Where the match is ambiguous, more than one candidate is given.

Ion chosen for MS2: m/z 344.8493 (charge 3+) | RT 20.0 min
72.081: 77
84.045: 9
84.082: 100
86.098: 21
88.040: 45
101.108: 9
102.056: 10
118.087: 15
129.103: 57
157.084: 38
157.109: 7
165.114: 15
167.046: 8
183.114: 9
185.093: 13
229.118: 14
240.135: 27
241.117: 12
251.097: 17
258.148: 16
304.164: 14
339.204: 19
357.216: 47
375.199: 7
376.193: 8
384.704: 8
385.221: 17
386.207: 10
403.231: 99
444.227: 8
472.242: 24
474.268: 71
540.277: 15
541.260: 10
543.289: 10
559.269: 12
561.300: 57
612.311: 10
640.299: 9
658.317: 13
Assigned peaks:
118.087	y1 +V
403.231	y3 +RE
474.268	y4 +A
561.300	y5 +S
258.148	b2 +KE
357.216	b3 +V
472.242	b4 +D
559.269	b5 +S
229.118	y2-H2O
385.221	y3-H2O
386.207	y3-NH3
543.289	y5-H2O
658.317	y6-H2O
240.135	b2-H2O
241.117	b2-NH3
339.204	b3-H2O
541.260	b5-H2O
384.704	b7-H2O 2+
101.108	a1
72.081	V immonium
84.045	E-H2O immonium
84.082	K-NH3 immonium
88.040	D immonium
102.056	E immonium
Putative IDs:
1) KEVDSAREV | 99%
Modified residues: none | Chemical formula: C42H73N13O17 | Theoretical neutral mass: 1031.5247 Da | Precursor mass error: +1.3 ppm | Source protein: Fanconi anemia group J protein (BRIP1, Q9BX63) | Taxon: Homo sapiens

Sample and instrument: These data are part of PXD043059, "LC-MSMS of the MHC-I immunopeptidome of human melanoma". Taxonomy: Homo sapiens. Recorded for this sample: extract: MHC class I immunoprecipitated peptides. Protease digestion: not performed. Spectra from orbitrap.